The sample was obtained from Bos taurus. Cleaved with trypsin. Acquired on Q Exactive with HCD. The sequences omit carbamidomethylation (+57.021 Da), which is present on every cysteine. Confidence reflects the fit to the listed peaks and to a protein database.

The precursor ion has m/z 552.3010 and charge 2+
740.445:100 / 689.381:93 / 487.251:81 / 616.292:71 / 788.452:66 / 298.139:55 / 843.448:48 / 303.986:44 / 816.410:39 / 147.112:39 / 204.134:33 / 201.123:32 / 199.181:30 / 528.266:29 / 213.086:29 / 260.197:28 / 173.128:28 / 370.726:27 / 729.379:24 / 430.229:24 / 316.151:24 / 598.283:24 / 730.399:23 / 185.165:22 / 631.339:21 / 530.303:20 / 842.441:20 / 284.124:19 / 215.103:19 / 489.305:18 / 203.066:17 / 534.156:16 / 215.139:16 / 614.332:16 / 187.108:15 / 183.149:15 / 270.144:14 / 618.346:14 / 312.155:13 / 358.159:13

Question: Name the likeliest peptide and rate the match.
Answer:
- DSLVAELSAAK (high)

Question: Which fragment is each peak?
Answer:
- 689.38: y7
- 788.45: y8
- 298.14: b3-H2O
- 147.11: y1
- 201.12: y2-NH3
- 316.15: b3
- 489.31: y5
- 203.07: b2
- 618.35: y6
Likely interfering peptide: VDIEAPDVSLEGPEGK, 3+, precursor 552.28. Ions: y2 204.13, b2 215.10, y4 430.23, y5 487.25, b5 528.27, y6 616.29, y7 729.38, y8 816.41